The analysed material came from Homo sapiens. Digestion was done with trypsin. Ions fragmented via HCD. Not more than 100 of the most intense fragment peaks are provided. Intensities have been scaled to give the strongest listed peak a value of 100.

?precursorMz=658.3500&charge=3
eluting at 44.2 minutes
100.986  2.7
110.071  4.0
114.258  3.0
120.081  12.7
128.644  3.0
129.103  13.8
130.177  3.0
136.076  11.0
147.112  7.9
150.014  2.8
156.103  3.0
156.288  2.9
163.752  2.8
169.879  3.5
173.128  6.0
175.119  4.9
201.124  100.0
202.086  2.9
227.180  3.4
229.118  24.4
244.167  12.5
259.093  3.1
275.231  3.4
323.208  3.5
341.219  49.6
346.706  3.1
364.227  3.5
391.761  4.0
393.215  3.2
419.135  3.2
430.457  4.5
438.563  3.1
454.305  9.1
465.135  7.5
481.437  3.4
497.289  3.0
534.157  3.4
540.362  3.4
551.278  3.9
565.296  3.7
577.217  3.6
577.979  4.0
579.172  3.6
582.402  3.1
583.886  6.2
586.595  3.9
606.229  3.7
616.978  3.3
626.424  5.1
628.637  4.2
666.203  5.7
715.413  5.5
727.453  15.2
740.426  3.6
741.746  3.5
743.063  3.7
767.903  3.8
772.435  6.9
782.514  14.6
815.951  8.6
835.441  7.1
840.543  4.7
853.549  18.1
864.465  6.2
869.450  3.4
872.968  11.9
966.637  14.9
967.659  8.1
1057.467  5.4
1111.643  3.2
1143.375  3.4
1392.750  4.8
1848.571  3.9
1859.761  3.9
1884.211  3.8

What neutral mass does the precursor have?
1972.028 Da, where the mass equals 3 times (m/z − 1.00728).

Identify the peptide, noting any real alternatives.
DLNSDM[Oxidation]DSILASLKLPPK
Confidence: 99%
Could also be: none close

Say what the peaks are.
y1-H2O: 129.103
y1: 147.112
a2: 201.124
b2: 229.118
y2: 244.167
y3-H2O: 323.208
y3: 341.219
y7 2+: 391.761
y4: 454.305
y10 2+: 540.362
y5: 582.402
y11 2+: 583.886
y14-CH4SO 2+: 740.426
y14 2+: 772.435
y7: 782.514
y15 2+: 815.951
y8: 853.549
y16 2+: 872.968
y9: 966.637

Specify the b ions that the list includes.
b2.

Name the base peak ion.
The annotation at m/z 201.124 is a2, which stands for the first 2 residues (DL), charge 1+, minus CO.

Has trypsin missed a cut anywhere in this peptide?
missed=1; after K14.